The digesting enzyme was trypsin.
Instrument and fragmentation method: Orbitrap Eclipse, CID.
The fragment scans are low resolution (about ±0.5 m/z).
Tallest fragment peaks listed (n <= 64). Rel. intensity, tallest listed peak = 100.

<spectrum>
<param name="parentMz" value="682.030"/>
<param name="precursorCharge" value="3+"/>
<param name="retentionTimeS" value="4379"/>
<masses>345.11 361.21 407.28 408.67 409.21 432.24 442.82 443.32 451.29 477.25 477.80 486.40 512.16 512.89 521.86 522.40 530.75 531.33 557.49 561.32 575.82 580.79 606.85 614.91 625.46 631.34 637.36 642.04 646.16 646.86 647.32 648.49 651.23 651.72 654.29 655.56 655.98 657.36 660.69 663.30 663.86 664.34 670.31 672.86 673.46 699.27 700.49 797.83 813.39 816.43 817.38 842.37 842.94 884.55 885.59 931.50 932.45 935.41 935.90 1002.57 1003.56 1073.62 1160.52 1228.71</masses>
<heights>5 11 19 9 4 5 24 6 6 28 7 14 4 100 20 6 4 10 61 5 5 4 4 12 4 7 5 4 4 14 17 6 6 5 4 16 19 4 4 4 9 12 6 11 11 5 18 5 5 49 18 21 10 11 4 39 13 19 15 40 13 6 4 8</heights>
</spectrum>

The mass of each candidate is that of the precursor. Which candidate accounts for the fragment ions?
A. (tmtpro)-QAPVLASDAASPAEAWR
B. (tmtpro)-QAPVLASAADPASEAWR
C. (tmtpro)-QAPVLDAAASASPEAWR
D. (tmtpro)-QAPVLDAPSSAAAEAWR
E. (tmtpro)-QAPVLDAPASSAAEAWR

Answer B: (tmtpro)-QAPVLASAADPASEAWR. b and y ion matches: 13 for A, 16 for B, 9 for C, 6 for D and 6 for E.

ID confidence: 99%
Fragment ions: y2 at 361.21 | y3 at 432.24 | y4 at 561.32 | y7 at 816.43 | y7++ at 408.67 | y8 at 931.50 | y9 at 1002.57 | y10 at 1073.62 | y11 at 1160.52 | y11++ at 580.79 | y13++ at 672.86 | b4 at 700.49 | b5++ at 407.28 | b6 at 884.55 | b8++ at 521.86 | b9++ at 557.49 | b10 at 1228.71 | b10++ at 614.91 | b15++ at 842.37 | b16++ at 935.41 | y5-NH3 at 631.34 | b8-H2O++ at 512.89 | b2-H2O or b7++ at 486.40 | y13-H2O++ or b11++ at 663.86 | y7 isotope at 817.38 | b6 isotope at 885.59 | y8 isotope at 932.45 | y9 isotope at 1003.56